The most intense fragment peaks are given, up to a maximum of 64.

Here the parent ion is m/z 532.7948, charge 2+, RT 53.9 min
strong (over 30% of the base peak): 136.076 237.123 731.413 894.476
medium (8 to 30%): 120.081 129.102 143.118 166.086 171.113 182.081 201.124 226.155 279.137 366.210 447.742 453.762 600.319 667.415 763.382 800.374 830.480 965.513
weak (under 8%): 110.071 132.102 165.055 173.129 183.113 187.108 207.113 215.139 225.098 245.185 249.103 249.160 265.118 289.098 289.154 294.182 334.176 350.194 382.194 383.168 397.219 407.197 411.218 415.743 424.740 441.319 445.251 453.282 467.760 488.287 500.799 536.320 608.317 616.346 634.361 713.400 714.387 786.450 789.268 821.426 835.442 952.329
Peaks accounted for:
  132.102 y1
  136.076 immonium Y
  143.118 a2
  171.113 b2
  215.139 y2-CH4SO
  226.155 internal-PK
  279.137 y2
  334.176 b3
  366.210 y6++
  407.197 y3
  415.743 y7-CH4SO++
  447.742 y7++
  453.282 internal-PKVQ
  488.287 internal-YPKV
  500.799 p-CH4SO++
  600.319 internal-PKVQM[Oxidation]
  634.361 y5
  667.415 y6-CH4SO
  714.387 y6-NH3
  731.413 y6
  786.450 b7
  830.480 y7-CH4SO
  894.476 y7
  965.513 y8
Proposed peptide: VAYPKVQM[Oxidation]L
Estimated confidence: 99%
Other possibilities: none in contention
Error: +1.4 ppm; Explained intensity: 58%; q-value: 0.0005; From protein: Transmembrane 6 superfamily member 2 (TM6SF2, Q9BZW4); Protein positions: 262-270; Protein's organism: Homo sapiens

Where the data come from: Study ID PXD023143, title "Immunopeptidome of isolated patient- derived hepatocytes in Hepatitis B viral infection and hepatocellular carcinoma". The sample under study is from Homo sapiens. Sample conditions: extract: HLA-I bound peptides (immunoprecipitation). The peptides were measured without protease digestion. Note that the data were acquired on Orbitrap Fusion Lumos with HCD fragmentation.